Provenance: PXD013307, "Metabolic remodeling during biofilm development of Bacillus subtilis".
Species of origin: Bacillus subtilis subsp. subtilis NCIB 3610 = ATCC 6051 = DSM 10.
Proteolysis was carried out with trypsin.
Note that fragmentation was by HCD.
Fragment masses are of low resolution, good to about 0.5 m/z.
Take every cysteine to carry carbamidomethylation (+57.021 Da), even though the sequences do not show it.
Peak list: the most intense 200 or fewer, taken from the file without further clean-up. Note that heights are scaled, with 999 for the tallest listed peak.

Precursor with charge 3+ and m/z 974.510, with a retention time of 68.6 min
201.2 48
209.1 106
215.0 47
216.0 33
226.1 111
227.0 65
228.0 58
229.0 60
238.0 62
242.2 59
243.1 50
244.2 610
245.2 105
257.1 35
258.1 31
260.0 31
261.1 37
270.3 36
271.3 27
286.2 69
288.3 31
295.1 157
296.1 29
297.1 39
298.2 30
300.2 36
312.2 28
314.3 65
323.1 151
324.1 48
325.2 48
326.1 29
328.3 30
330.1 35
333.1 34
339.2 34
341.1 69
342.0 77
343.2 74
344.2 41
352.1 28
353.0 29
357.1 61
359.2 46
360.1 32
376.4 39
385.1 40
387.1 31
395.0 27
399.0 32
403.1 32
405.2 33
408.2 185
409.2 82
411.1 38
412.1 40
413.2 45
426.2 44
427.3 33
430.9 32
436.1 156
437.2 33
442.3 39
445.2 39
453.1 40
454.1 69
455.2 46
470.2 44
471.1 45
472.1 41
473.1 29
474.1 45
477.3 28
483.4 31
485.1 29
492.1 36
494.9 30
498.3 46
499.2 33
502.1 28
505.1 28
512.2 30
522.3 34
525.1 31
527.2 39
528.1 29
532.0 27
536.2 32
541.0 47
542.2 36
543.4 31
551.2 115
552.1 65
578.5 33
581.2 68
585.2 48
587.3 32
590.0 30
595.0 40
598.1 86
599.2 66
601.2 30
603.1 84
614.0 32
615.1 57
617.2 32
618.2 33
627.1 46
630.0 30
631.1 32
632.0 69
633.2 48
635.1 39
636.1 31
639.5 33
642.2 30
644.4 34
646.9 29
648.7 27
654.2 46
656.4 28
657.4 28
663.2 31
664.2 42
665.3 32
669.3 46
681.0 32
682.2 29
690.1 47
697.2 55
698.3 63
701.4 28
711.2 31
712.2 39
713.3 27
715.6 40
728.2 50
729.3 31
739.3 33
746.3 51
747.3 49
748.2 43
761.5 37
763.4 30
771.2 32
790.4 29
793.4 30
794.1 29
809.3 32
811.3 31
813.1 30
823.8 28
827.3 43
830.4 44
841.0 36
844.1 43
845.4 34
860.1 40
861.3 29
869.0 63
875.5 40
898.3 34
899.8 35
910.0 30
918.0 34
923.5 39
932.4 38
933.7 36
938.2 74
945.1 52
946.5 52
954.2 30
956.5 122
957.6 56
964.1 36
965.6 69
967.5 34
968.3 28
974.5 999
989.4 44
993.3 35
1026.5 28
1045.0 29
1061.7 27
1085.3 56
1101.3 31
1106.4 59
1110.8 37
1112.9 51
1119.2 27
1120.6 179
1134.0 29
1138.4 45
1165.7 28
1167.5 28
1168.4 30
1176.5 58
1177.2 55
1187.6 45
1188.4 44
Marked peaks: {"209.1": "b2-H2O", "226.1": "y2-H2O", "244.2": "y2", "323.1": "b4-H2O", "341.1": "b4", "359.2": "y3", "436.1": "b5-H2O", "437.2": "b5-H2O 13C", "454.1": "b5", "551.2": "b6-H2O", "603.1": "y5", "830.4": "y7", "956.5": "y16^2", "1085.3": "y18^2", "1106.4": "b11-NH3", "1120.6": "y19^2", "1177.2": "y20^2"}
Interpretation: EPGGIDIAEQIREVILNEN[Deamidated]NILMDPK, probability 30% or EPGGIDIAEQIREVILNENNILMDPK as its M+1 isotope, probability 20% or EPGGIDIAEQIREVILN[Deamidated]ENNILMDPK, probability 20% or EPGGIDIAEQ[Deamidated]IREVILNENNILMDPK, probability 5%
Measured neutral mass: 2920.508 Da